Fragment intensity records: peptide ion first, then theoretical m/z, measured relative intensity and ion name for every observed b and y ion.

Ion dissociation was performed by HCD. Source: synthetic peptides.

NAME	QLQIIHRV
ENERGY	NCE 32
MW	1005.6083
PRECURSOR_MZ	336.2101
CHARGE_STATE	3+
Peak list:
	118.086; 2 y1+
	206.127; 26 y3++
	242.150; 9 b2+
	262.669; 12 y4++
	274.187; 25 y2+
	319.211; 2 y5++
	370.208; 3 b3+
	411.246; 100 y3+
	524.330; 52 y4+
	637.414; 10 y5+
	765.473; 2 y6+
$$$$

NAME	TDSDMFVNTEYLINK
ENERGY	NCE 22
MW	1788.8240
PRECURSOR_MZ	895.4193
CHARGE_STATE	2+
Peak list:
	147.113; 11 y1+
	217.082; 17 b2+
	261.156; 39 y2+
	374.240; 22 y3+
	419.141; 22 b4+
	487.324; 22 y4+
	550.181; 28 b5+
	650.387; 22 y5+
	697.250; 33 b6+
	779.430; 11 y6+
	787.382; 6 y13++
	796.318; 28 b7+
	880.477; 17 y7+
	994.520; 100 y8+
	1093.589; 78 y9+
	1240.657; 72 y10+
	1371.698; 22 y11+
	1416.599; 11 b12+
$$$$

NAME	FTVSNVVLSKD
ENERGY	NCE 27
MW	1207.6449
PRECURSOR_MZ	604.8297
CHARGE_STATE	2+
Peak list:
	134.045; 2 y1+
	249.123; 87 b2+
	262.140; 24 y2+
	348.192; 4 b3+
	349.172; 49 y3+
	435.224; 7 b4+
	462.256; 46 y4+
	480.772; 10 y9++
	538.311; 2 b10++
	549.267; 4 b5+
	561.324; 43 y5+
	648.335; 10 b6+
	660.393; 13 y6+
	747.404; 5 b7+
	774.436; 24 y7+
	860.488; 3 b8+
	861.468; 96 y8+
	947.520; 2 b9+
	960.536; 100 y9+
	1061.584; 22 y10+
$$$$

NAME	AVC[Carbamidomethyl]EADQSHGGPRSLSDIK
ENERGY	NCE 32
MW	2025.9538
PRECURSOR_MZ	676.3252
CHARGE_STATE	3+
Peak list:
	147.113; 29 y1+
	171.113; 26 b2+
	260.197; 94 y2+
	331.143; 21 b3+
	375.224; 3 y3+
	460.186; 6 b4+
	462.256; 3 y4+
	515.288; 8 y10++
	531.223; 3 b5+
	583.817; 9 y11++
	627.333; 14 y12++
	646.250; 2 b6+
	691.363; 25 y13++
	748.876; 35 y14++
	783.360; 1 b15++
	784.395; 73 y15++
	848.916; 53 y16++
	884.389; 43 b17++
	928.931; 100 y17++
	940.931; 1 b18++
	972.547; 3 y9+
	998.400; 1 b9+
	1029.569; 8 y10+
	1166.628; 3 y11+
	1253.660; 1 y12+
$$$$

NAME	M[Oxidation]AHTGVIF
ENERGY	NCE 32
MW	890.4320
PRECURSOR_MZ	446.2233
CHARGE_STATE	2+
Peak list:
	166.086; 100 y1+
	219.080; 1 b2+
	279.170; 9 y2+
	356.139; 13 b3+
	372.706; 7 y7++
	457.186; 9 b4+
	514.208; 30 b5+
	613.276; 81 b6+
	726.360; 14 b7+
	744.404; 5 y7+
$$$$

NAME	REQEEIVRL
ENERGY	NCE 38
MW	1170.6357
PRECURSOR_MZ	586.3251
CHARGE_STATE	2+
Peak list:
	132.102; 11 y1+
	286.151; 11 b2+
	288.203; 11 y2+
	336.651; 8 b5++
	387.271; 21 y3+
	393.193; 4 b6++
	414.210; 8 b3+
	500.355; 27 y4+
	520.778; 37 b8++
	543.252; 30 b4+
	629.398; 13 y5+
	672.295; 100 b5+
	758.441; 9 y6+
	785.379; 79 b6+
	884.447; 45 b7+
	886.499; 28 y7+
	1015.542; 24 y8+
$$$$

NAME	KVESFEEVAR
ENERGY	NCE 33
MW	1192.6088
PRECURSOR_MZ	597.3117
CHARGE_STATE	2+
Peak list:
	175.119; 8 y1+
	228.171; 10 b2+
	246.156; 3 y2+
	345.224; 7 y3+
	357.213; 6 b3+
	444.245; 1 b4+
	474.267; 9 y4+
	591.314; 1 b5+
	603.310; 10 y5+
	720.356; 1 b6+
	750.378; 12 y6+
	837.410; 39 y7+
	849.399; 2 b7+
	966.453; 100 y8+
	1065.521; 50 y9+
$$$$

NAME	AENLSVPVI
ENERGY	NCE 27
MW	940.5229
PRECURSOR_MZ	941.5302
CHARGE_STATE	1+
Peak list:
	201.087; 10 b2+
	231.170; 4 y2+
	315.130; 61 b3+
	328.223; 100 y3+
	427.292; 22 y4+
	428.214; 40 b4+
	515.246; 24 b5+
	614.314; 40 b6+
	711.367; 3 b7+
	810.436; 3 b8+
$$$$

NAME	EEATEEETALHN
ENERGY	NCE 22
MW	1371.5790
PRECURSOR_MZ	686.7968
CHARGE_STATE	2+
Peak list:
	133.061; 12 y1+
	259.092; 98 b2+
	270.120; 64 y2+
	330.130; 45 b3+
	383.204; 40 y3+
	431.177; 29 b4+
	454.241; 66 y4+
	471.712; 7 y8++
	522.236; 44 y9++
	555.289; 76 y5+
	557.754; 38 y10++
	560.220; 21 b5+
	620.770; 15 b11++
	622.276; 6 y11++
	684.331; 77 y6+
	689.262; 10 b6+
	813.374; 100 y7+
	818.305; 6 b7+
	919.353; 5 b8+
	942.416; 70 y8+
	990.390; 3 b9+
	1043.464; 49 y9+
	1103.474; 3 b10+
	1114.501; 48 y10+
	1240.533; 1 b11+
$$$$

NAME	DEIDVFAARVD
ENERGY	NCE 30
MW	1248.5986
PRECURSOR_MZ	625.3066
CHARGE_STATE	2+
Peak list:
	134.045; 6 y1+
	233.113; 4 y2+
	245.077; 95 b2+
	358.161; 17 b3+
	389.214; 8 y3+
	460.251; 21 y4+
	473.188; 33 b4+
	531.289; 36 y5+
	572.256; 6 b5+
	678.357; 100 y6+
	777.425; 38 y7+
	892.452; 71 y8+
	1005.536; 22 y9+
$$$$

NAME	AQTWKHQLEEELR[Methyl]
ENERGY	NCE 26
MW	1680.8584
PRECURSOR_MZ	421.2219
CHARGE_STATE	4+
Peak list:
	151.613; 3 y2++
	189.135; 49 y1+
	200.103; 34 b2+
	301.151; 4 b3+
	302.219; 100 y2+
	431.261; 55 y3+
	440.725; 14 b7++
	494.928; 16 y11+++
	497.267; 8 b8++
	534.278; 5 y8++
	560.304; 43 y4+
	561.788; 20 b9++
	598.325; 11 y9++
	626.309; 16 b10++
	689.346; 14 y5+
	691.365; 9 y10++
$$$$

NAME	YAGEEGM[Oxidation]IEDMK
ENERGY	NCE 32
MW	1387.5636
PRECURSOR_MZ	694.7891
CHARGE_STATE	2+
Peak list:
	147.113; 36 y1+
	235.108; 100 b2+
	278.153; 59 y2+
	292.129; 42 b3+
	393.180; 43 y3+
	421.172; 11 b4+
	522.223; 49 y4+
	550.214; 5 b5+
	635.307; 30 y5+
	754.271; 5 b7+
	782.342; 12 y6+
	839.364; 66 y7+
	968.406; 49 y8+
	1097.449; 11 y9+
	1111.425; 4 b10+
	1154.470; 91 y10+
	1225.508; 31 y11+
$$$$

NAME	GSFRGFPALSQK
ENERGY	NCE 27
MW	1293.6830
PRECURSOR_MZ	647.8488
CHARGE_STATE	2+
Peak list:
	147.113; 48 y1+
	275.171; 23 y2+
	362.203; 64 y3+
	410.709; 12 b8++
	448.230; 10 b4+
	467.251; 26 b9++
	475.287; 12 y4+
	510.767; 13 b10++
	546.325; 6 y5+
	574.796; 4 b11++
	643.377; 40 y6+
	652.320; 45 b6+
	749.373; 5 b7+
	820.410; 62 b8+
	847.467; 8 y8+
	933.494; 100 b9+
	1020.526; 73 b10+
	1148.585; 64 b11+
$$$$

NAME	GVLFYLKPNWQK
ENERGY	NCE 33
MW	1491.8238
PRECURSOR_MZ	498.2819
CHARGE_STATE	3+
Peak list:
	147.113; 13 y1+
	157.097; 33 b2+
	270.181; 17 b3+
	275.171; 6 y2+
	336.677; 3 y5++
	400.724; 16 y6++
	457.266; 9 y7++
	461.251; 10 y3+
	538.798; 53 y8++
	575.294; 5 y4+
	612.332; 56 y9++
	668.874; 21 y10++
	672.346; 100 y5+
	800.441; 36 y6+
	913.525; 27 y7+
	1076.589; 14 y8+
	1223.657; 2 y9+
$$$$